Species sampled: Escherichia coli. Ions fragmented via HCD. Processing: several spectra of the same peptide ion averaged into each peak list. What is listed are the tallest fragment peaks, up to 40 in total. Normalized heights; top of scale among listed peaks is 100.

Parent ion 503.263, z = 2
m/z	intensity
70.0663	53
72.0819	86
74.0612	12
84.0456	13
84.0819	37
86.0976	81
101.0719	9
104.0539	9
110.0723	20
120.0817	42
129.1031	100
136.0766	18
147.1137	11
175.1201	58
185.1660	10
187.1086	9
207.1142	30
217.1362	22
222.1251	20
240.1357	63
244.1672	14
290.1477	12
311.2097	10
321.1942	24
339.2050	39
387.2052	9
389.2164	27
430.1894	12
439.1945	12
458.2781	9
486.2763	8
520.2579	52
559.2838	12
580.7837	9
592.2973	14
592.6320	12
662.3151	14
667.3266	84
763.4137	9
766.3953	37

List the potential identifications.
Q[Gln->pyro-Glu]KVFMVDR
Probability: 99%
Lower-ranked matches: none in contention

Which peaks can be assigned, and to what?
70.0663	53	n/a
72.0819	86	Imm-V
74.0612	12	n/a
84.0456	13	a1
84.0819	37	Imm-K-NH3
86.0976	81	n/a
101.0719	9	n/a
104.0539	9	Imm-M
110.0723	20	n/a
120.0817	42	Imm-F
129.1031	100	n/a
136.0766	18	n/a
147.1137	11	n/a
175.1201	58	y1
185.1660	10	n/a
187.1086	9	n/a
207.1142	30	n/a
217.1362	22	n/a
222.1251	20	b2-H2O
240.1357	63	b2
244.1672	14	n/a
290.1477	12	y2
311.2097	10	a3
321.1942	24	b3-H2O
339.2050	39	b3
387.2052	9	n/a
389.2164	27	y3
430.1894	12	n/a
439.1945	12	n/a
458.2781	9	a4
486.2763	8	b4
520.2579	52	y4
559.2838	12	n/a
580.7837	9	n/a
592.2973	14	n/a
592.6320	12	n/a
662.3151	14	n/a
667.3266	84	y5
763.4137	9	n/a
766.3953	37	y6

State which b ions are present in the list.
b2, b3 and b4.

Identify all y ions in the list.
y1, y2, y3, y4, y5 and y6.

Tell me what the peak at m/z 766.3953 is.
m/z 766.3953 is identified as y6, representing the last 6 residues (VFMVDR), charge 1+.